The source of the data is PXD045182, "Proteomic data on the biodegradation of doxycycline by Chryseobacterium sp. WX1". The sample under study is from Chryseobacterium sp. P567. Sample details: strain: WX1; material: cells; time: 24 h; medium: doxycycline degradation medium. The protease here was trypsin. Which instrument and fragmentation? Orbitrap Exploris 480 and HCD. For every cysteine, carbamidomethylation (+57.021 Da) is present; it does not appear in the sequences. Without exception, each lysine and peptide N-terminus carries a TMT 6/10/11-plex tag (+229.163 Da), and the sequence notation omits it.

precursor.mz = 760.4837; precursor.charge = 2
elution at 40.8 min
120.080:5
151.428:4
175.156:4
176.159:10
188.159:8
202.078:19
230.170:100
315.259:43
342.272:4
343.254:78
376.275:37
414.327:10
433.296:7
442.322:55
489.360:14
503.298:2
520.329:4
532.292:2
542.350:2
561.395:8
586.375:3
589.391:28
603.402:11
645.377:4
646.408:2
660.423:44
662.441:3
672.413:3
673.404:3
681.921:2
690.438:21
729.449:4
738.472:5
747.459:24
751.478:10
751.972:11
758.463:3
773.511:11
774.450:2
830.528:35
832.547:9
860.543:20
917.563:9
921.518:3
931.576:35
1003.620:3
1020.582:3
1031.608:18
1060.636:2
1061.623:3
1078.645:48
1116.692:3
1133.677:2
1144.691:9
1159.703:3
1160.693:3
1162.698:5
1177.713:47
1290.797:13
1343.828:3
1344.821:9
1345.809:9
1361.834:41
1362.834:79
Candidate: IVFTGIGNLK (very high, 99%)
Elemental formula: C66[13C]8H124N14[15N]2O17; Error: -0.7 ppm; Intensity explained: 75%; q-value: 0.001; Protein: Efflux RND transporter periplasmic adaptor subunit (EU348_06045, A0A411DK79); Neutral mass: 1518.953 Da
Fragment matches:
120.080:5 (Imm-F)
151.428:4 (?)
175.156:4 (?)
176.159:10 (?)
188.159:8 (?)
202.078:19 (?)
230.170:100 (tag ion)
315.259:43 (a1+)
342.272:4 (?)
343.254:78 (b1+)
376.275:37 (y1+)
414.327:10 (a2+)
433.296:7 (?)
442.322:55 (b2+)
489.360:14 (y2+)
503.298:2 (?)
520.329:4 (?)
532.292:2 (?)
542.350:2 (?)
561.395:8 (a3+)
586.375:3 (y3-NH3+)
589.391:28 (b3+)
603.402:11 (y3+)
645.377:4 (?)
646.408:2 (?)
660.423:44 (y4+)
662.441:3 (a4+)
672.413:3 (?)
673.404:3 (?)
681.921:2 (?)
690.438:21 (b4+)
729.449:4 (b5-H2O+)
738.472:5 (?)
747.459:24 (b5+)
751.478:10 (p-H2O++)
751.972:11 (p-NH3++)
758.463:3 (?)
773.511:11 (y5+)
774.450:2 (?)
830.528:35 (y6+)
832.547:9 (a6+)
860.543:20 (b6+)
917.563:9 (b7+)
921.518:3 (?)
931.576:35 (y7+)
1003.620:3 (?)
1020.582:3 (?)
1031.608:18 (b8+)
1060.636:2 (y8-H2O+)
1061.623:3 (y8-NH3+)
1078.645:48 (y8+)
1116.692:3 (a9+)
1133.677:2 (?)
1144.691:9 (b9+)
1159.703:3 (y9-H2O+)
1160.693:3 (y9-NH3+)
1162.698:5 (?)
1177.713:47 (y9+)
1290.797:13 (?)
1343.828:3 (?)
1344.821:9 (?)
1345.809:9 (?)
1361.834:41 (?)
1362.834:79 (?)